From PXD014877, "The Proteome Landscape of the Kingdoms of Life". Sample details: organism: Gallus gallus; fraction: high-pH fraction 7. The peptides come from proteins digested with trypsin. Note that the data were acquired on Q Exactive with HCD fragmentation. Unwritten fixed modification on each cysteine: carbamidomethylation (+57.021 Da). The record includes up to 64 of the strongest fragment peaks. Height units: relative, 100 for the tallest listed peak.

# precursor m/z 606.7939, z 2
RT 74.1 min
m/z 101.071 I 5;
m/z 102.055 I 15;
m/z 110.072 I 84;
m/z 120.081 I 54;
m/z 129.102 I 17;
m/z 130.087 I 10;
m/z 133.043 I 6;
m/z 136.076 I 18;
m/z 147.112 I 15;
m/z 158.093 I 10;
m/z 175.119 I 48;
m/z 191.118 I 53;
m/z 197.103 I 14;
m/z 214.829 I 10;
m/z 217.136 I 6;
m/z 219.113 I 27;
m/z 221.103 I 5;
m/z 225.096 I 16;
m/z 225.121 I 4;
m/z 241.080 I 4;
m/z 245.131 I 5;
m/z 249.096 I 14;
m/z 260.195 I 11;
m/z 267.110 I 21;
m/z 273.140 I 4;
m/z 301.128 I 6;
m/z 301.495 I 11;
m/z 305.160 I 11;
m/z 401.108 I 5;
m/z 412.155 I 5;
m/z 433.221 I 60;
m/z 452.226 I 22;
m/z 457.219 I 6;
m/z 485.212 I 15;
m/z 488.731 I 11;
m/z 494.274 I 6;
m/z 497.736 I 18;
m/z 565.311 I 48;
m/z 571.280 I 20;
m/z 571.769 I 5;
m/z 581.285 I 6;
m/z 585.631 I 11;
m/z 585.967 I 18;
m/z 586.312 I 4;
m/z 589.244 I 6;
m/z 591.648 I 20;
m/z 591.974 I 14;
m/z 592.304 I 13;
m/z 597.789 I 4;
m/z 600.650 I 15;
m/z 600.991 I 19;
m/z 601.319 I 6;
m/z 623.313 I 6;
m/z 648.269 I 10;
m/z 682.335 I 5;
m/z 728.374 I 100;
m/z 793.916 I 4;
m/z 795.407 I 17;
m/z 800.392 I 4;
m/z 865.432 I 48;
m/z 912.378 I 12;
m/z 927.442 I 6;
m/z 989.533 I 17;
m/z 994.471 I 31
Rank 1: AFEHYINYR (prob. 99%)
Chemical formula: C57H77N15O15 | Theoretical neutral mass: 1211.5724 Da | Mass error: +0.7 ppm | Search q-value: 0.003 | Observed mass: 1211.573 Da
Fragment matches: y1 (175.119) | y3 (452.226) | y4 (565.311) | y5 (728.374) | y6 (865.432) | y6++ (433.221) | y7 (994.471) | y7++ (497.736) | y8++ (571.280) | b2 (219.113) | b4 (485.212) | y1-NH3 (158.093) | y7-H2O++ (488.731) | a2 (191.118) | a4 (457.219) | precursor-H2O++ (597.789) | EH-H2O internal (249.096) | EH internal (267.110) | HY internal (301.128) | imm(E) (102.055) | imm(H) (110.072) | imm(F) (120.081) | imm(Y) (136.076)